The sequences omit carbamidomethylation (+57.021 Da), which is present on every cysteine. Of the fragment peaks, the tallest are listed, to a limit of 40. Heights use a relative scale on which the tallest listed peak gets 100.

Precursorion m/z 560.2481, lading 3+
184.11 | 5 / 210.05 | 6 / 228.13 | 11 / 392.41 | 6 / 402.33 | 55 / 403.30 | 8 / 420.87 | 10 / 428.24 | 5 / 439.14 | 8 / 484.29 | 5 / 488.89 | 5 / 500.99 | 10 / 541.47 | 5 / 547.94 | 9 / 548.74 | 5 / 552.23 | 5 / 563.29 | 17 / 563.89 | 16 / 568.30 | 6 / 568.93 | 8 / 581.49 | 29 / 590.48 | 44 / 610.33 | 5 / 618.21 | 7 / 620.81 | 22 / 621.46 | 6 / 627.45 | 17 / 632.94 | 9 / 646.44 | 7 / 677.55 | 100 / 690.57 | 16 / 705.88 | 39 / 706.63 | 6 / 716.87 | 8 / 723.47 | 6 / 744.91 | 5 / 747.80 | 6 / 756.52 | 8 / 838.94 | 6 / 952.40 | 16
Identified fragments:
y13++: 677.55
y4: 402.33
b12-H3PO4++: 590.48
y14++: 705.88
y12++: 620.81
y11++: 563.29
b3-H3PO4: 228.13
y8++: 420.87
b4: 439.14
y15++: 756.52
y4 isotope: 403.30
y6: 646.44
b14++: 723.47
y7++: 392.41
Candidate: S[Phospho]TGLDATLGHEDPASK
Conf.: probable
Runners-up: ST[Phospho]GLDATLGHEDPASK [outside chance]
The fragments leave the site open.
Chemical formula: C66H108N19O30P
Theoretical neutral mass: 1677.7247 Da
Precursor error: -1.3 ppm
Matched intensity: 60%
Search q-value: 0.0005
Precursor neutral mass: 1677.722 Da
Stretches of unproven order: A6-L8, E11-D12, P13-A14, S15-K16

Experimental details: The study asks which phosphorylation events depend on the kinase TAR1 in Chlamydomonas reinhardtii under photoautotrophic nitrogen-deficient conditions with air containing 5% CO2. Wild type, the tar1-1 mutant and a third line (C1, probably a complemented line) were sampled at 0, 0.5 and 6 h, with four replicates each, for phosphoproteomics. Sample details: organism: Chlamydomonas reinhardtii; material: cells; genotype: tar1-1 mutant; medium: photoautotrophic, nitrogen-deficient, air with 5% CO2. enzyme=trypsin. The spectra were recorded on LTQ Orbitrap. Low-resolution MS/MS; allow 0.5 m/z on fragment masses.